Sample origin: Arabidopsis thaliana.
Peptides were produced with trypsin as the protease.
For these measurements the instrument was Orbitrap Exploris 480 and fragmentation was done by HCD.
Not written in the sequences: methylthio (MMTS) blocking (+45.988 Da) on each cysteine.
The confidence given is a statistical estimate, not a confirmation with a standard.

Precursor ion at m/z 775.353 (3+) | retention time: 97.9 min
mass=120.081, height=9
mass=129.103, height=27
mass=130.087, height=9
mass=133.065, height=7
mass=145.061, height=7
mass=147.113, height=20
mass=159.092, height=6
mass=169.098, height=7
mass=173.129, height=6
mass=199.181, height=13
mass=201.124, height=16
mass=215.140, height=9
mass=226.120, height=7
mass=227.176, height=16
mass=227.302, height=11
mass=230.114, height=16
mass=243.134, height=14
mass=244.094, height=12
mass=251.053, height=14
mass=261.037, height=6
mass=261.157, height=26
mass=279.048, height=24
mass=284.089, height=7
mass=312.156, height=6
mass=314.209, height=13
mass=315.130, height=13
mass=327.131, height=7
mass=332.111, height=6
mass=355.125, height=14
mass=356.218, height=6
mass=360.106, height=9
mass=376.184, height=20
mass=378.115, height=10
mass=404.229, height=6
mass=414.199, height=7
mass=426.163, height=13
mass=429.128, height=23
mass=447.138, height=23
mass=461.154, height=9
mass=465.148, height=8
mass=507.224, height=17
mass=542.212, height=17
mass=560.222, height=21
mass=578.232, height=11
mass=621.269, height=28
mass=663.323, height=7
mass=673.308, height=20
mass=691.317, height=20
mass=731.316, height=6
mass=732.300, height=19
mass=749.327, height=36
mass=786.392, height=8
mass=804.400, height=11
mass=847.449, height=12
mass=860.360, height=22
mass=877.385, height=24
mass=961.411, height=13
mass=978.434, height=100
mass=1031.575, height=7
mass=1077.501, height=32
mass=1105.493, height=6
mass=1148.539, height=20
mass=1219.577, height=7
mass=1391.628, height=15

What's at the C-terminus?
Lysine, K.

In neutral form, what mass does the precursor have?
2323.037 Da [(m/z − 1.00728) × 3].

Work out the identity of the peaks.
ion	m/z
y(1) +K	147.113
y(2) +N	261.157
y(3) +D	376.184
y(4) +M	507.224
y(5) +N	621.269
y(6) +Q	749.327
y(7) +Q	877.385
y(8) +T	978.434
y(9) +V	1077.501
y(10) +A	1148.539
y(11) +A	1219.577
y(13) +N[Deamidated]G	1391.628
b(2) +EC	279.048
b(3) +V	378.115
b(4) +S	465.148
b(5) +L	578.232
b(6) +L	691.317
b(7) +L	804.400
b(10) +EN[Deamidated]G	1105.493
y(1)-H2O	129.103
y(1)-NH3	130.087
y(6)-H2O	731.316
y(6)-NH3	732.300
y(7)-NH3	860.360
y(8)-NH3	961.411
b(2)-H2O	261.037
b(3)-H2O	360.106
b(4)-H2O	447.138
b(5)-H2O	560.222
b(6)-H2O	673.308
b(7)-H2O	786.392
a(2)	251.053
a(6)	663.323
int. SL-CO	173.129
int. LL-CO	199.181
int. SL	201.124
int. LE-CO	215.140
int. LL	227.176
int. TQ	230.114
int. LE	243.134
int. N[Deamidated]GA	244.094
int. SLL	314.209
int. N[Deamidated]GAA	315.130
int. LLE	356.218

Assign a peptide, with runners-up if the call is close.
ECVSLLLEN[Deamidated]GAAVTQQNMDNK
Match probability: 85%

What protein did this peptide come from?
Ankyrin repeat domain-containing protein 2B (AKR2B, Q29Q26), residues 300 to 320 (shared; other genes: 1).

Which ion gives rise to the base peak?
Peak at m/z 978.434, assigned y(8): the last 8 residues (TQQNMDNK), charge 1+.

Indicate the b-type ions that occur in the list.
b2, b3, b4, b5, b6, b7 and b10.